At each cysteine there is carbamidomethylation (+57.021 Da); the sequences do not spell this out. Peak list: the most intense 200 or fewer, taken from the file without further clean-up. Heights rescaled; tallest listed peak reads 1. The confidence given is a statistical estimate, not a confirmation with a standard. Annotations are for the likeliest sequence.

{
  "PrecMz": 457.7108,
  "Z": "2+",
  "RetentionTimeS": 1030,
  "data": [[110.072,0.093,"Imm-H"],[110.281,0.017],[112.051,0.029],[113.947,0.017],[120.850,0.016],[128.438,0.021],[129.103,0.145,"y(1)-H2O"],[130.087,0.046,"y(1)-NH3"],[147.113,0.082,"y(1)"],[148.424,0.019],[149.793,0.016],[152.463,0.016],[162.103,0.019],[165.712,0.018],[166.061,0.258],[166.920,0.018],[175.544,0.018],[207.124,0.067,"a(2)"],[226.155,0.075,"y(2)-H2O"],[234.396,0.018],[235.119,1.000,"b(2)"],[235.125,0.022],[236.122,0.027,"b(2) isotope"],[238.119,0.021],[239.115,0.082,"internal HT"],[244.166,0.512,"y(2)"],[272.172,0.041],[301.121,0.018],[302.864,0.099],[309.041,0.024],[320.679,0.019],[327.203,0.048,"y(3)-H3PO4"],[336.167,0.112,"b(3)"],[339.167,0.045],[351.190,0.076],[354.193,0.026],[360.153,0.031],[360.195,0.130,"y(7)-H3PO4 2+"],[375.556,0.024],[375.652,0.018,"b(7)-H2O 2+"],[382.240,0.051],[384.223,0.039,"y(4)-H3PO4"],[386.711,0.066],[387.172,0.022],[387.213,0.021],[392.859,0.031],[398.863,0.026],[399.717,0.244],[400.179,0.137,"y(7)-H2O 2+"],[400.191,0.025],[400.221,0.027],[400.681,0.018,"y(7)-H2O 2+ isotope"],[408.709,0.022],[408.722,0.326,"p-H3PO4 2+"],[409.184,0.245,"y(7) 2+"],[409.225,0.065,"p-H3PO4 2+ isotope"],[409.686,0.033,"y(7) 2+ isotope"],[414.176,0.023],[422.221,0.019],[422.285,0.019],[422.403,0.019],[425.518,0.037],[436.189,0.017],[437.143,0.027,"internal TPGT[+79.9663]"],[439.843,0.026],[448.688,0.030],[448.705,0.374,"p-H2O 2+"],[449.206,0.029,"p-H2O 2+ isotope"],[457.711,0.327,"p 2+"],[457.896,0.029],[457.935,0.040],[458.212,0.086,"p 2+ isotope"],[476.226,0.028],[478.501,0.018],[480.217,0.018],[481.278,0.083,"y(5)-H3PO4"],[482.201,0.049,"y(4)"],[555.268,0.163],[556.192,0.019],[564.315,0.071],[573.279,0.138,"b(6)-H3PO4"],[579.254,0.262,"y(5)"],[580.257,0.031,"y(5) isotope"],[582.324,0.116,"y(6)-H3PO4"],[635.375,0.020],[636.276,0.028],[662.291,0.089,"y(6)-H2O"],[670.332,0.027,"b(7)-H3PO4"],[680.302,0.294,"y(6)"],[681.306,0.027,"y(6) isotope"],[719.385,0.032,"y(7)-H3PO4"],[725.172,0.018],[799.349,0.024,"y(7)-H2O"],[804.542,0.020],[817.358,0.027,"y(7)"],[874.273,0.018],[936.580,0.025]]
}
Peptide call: PHTPGT[+79.9663]PK (very strong, 99%)
Modified residues: phosphorylation on T6
Formula: C37H60N11O14P
Calculated mass: 913.4059 Da
Mass error: +1.3 ppm
Backbone bonds with an ion: 6 of 7
Protein match: Microtubule-associated protein 2 (MAP2, P11137)
Position in protein: 1626-1633
Observed mass: 913.407 Da
Specificity: one end was not made by the enzyme
Residues whose order the peaks leave open: G5-T6

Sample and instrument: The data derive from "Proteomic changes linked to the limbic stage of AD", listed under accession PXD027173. The sample material stems from Homo sapiens. Experimental condition: material: brain tissue, entorhinal cortex; clinical group: Alzheimer's disease (Braak stage III-IV); extract: Fe(III)-IMAC phosphopeptide enrichment. Proteolysis: trypsin. Which instrument and fragmentation? Q Exactive HF and HCD.